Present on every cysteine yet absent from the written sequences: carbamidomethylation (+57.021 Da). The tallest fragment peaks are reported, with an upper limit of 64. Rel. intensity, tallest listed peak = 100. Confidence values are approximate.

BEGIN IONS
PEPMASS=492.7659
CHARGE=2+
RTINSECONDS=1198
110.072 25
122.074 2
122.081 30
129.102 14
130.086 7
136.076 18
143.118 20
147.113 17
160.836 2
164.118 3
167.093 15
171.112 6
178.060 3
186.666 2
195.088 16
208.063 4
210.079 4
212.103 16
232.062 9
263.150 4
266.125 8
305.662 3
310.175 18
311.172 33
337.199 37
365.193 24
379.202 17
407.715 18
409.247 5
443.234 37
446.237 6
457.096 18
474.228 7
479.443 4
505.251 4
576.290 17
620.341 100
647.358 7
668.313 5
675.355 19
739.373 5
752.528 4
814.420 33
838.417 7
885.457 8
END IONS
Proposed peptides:
- VAGHPNVYK	0.99
Modified residues: none | Monoisotopic mass: 983.5189 Da | Precursor error: -1.6 ppm | Bonds covered: 7 of 8
Peaks accounted for: 110.072 (H immonium); 129.102 (y1-H2O); 130.086 (y1-NH3); 136.076 (Y immonium); 143.118 (a2); 147.113 (y1); 167.093 (internal GH-CO); 171.112 (b2); 195.088 (internal GH); 212.103 (internal PN); 266.125 (internal AGH); 310.175 (y2); 311.172 (internal PNV); 337.199 (a4); 365.193 (b4); 379.202 (y6(2+)); 407.715 (y7(2+)); 409.247 (y3); 443.234 (y8(2+)); 576.290 (b6); 620.341 (y5); 647.358 (a7); 675.355 (b7); 814.420 (y7); 838.417 (b8); 885.457 (y8)

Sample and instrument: Taxonomy: Homo sapiens. Protease: trypsin. These are HCD spectra.